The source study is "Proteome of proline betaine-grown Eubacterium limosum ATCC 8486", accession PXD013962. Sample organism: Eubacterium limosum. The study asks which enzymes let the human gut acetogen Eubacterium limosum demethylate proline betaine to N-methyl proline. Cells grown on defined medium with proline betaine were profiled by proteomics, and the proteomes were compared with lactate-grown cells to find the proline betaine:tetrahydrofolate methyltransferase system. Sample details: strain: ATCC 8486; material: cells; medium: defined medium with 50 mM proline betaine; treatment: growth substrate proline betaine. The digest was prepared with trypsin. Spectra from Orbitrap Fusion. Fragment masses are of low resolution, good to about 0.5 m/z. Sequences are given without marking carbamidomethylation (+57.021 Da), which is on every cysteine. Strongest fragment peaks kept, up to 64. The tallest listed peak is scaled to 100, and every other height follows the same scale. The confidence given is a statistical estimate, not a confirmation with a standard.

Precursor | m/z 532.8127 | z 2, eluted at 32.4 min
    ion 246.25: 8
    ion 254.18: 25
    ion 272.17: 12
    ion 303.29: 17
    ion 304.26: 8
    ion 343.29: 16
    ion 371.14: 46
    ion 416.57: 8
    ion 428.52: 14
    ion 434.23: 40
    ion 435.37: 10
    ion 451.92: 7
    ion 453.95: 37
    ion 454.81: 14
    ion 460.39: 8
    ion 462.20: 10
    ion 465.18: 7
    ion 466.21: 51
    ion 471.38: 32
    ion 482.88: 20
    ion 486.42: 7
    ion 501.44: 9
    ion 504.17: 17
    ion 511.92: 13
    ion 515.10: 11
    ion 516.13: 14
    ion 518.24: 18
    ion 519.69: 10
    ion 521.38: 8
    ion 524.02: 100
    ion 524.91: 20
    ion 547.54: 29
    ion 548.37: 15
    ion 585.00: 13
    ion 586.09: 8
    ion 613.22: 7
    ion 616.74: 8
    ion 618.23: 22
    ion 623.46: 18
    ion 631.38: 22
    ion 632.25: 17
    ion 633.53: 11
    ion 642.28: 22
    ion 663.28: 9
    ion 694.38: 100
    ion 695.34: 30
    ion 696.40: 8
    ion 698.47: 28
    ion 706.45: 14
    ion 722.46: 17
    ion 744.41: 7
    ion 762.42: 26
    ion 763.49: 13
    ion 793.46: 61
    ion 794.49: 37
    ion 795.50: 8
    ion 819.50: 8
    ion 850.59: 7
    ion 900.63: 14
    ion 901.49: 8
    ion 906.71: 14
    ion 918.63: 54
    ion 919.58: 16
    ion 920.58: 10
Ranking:
* GTIVFLMGVK: 0.99
Mods: none; Precursor error: +0.8 ppm; Backbone bonds with an ion: 8 of 9; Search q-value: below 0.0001; Precursor neutral mass: 1063.611 Da
Ions assigned: y2 (246.25), b3-H2O (254.18), b3 (272.17), y3 (303.29), a4 (343.29), b4 (371.14), y4 (434.23), y4 isotope (435.37), y8(2+) (453.95), b5 (518.24), precursor-H2O(2+) (524.02), b6 (631.38), y6 (694.38), y6 isotope (695.34), b7-H2O (744.41), b7 (762.42), b7 isotope (763.49), y7 (793.46), y7 isotope (794.49), b8 (819.50), b9 (918.63), b9 isotope (919.58)